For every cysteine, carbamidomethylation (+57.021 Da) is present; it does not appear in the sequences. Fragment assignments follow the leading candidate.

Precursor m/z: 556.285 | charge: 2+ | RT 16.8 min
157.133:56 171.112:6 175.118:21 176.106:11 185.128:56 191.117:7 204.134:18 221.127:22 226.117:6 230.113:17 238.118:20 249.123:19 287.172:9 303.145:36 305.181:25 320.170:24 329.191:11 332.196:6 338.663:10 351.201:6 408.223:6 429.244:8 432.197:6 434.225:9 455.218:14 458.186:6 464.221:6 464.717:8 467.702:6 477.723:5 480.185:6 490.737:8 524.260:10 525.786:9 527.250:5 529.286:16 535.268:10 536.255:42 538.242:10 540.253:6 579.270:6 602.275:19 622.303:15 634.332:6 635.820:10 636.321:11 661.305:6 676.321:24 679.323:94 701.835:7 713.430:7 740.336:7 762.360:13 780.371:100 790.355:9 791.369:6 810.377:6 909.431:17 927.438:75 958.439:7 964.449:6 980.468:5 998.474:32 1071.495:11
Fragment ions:
157.13 a2
185.13 b2
204.13 y2
221.13 int. FT-CO
249.12 int. FT
287.17 y3-H2O
303.15 y6-NH3++
305.18 y3
332.20 b3
434.23 y4
455.22 y9-H2O++
464.22 y9++
490.74 y10-H2O++
535.27 y5
622.30 y6
679.32 y7
762.36 y8-H2O
780.37 y8
909.43 y9-H2O
927.44 y9
980.47 y10-H2O
998.47 y10
Proposed peptides:
  LAFTGSTETGK, 0.99
Explained intensity: 60%
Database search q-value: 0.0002
Order taken from the database: G10-K11

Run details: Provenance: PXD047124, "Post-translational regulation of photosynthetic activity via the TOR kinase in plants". The sample comes from Nicotiana benthamiana. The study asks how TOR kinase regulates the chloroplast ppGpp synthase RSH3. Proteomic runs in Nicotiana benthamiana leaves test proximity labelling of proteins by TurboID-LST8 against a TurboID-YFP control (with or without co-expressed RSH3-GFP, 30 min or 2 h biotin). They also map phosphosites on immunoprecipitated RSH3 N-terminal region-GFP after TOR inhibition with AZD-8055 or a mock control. The sample: material: leaf. Digestion enzyme: trypsin. The measurements used Q Exactive as the mass spectrometer and HCD for fragmentation.